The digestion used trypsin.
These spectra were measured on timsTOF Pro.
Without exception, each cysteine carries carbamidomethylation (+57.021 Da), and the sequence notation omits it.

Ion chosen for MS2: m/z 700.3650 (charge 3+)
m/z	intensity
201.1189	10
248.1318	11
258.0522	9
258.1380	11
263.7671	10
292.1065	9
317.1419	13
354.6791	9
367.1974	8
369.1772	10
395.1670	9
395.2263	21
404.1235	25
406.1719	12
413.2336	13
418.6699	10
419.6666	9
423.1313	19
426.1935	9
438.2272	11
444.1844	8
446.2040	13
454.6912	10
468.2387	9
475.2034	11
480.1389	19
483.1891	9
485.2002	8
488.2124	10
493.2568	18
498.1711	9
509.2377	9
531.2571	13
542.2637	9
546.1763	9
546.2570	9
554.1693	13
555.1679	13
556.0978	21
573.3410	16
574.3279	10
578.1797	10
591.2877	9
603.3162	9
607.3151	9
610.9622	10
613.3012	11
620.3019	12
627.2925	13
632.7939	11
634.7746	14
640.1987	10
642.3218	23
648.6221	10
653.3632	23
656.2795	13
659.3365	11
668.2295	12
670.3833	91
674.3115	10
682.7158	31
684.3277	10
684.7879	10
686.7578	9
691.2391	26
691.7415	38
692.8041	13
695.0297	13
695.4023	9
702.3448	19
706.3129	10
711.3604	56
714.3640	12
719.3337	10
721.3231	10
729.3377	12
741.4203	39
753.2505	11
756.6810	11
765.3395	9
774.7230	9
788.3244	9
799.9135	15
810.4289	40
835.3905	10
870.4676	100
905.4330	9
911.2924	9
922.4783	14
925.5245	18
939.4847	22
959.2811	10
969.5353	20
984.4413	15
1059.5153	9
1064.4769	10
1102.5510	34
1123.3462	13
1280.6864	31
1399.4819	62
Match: EVLAVFCDPVVEAPVVAER (confidence 0.90)
Mods: only the fixed ones
Molecular formula: C94H151N23O29S
Peaks accounted for: b4-H2O (395.23), b4 (413.23), int FCD (423.13), y5 (573.34), y11-H2O++ (574.33), y6-NH3 (653.36), y6 (670.38), y7 (741.42), y8 (870.47), y9 (969.54), y12 (1280.69)